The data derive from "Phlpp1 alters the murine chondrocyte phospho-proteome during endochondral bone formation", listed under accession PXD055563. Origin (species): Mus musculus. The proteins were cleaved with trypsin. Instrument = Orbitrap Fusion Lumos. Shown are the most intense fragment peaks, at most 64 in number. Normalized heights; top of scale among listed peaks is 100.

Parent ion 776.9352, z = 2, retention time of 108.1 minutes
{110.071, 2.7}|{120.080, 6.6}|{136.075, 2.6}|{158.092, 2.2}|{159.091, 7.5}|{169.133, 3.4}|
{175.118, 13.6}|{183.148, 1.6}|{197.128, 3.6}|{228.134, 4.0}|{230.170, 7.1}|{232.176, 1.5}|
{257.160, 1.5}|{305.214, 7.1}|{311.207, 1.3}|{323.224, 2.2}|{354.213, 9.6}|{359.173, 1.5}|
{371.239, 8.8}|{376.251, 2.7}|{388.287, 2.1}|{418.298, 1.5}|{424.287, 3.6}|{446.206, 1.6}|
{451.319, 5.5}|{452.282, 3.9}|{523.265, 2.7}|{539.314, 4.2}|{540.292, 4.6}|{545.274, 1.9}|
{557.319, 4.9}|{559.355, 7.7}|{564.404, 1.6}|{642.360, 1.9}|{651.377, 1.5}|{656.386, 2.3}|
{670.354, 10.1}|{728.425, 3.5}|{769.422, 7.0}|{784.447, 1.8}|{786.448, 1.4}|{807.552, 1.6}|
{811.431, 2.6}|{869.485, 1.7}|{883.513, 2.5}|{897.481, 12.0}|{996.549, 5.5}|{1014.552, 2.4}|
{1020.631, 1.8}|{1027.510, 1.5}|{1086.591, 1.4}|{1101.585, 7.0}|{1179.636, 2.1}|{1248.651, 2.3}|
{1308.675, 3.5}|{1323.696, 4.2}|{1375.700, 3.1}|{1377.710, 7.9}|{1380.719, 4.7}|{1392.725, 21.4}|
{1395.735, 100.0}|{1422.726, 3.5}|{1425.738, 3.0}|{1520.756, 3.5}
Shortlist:
1) (tmtpro)-FSMVQVWPVR	99%
Molecular formula: C67[13C]7H114N16[15N]2O16S
Monoisotopic mass: 1551.8556 Da
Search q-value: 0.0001
Protein: V-type proton ATPase catalytic subunit A (Atp6v1a, P50516)
Position in protein: 203-212
Taxon: Mus musculus
Order not shown by the fragments: P8-V9
Ion assignments:
y1 +R	175.118
y3 +PV	371.239
y4 +W	557.319
y5 +V	656.386
y6 +Q	784.447
y7 +V	883.513
y8 +M	1014.552
y9 +S	1101.585
b1 +(tmtpro)-F	452.282
b2 +S	539.314
b3 +M	670.354
b4 +V	769.422
b5 +Q	897.481
b6 +V	996.549
y1-NH3	158.092
y2-NH3	257.160
y3-NH3	354.213
y4-NH3	540.292
a1	424.287
a3	642.360
a5	869.485
internal MVQ	359.173
internal SMVQ	446.206
imm(F)	120.080
imm(W)	159.091
cleaved tag	305.214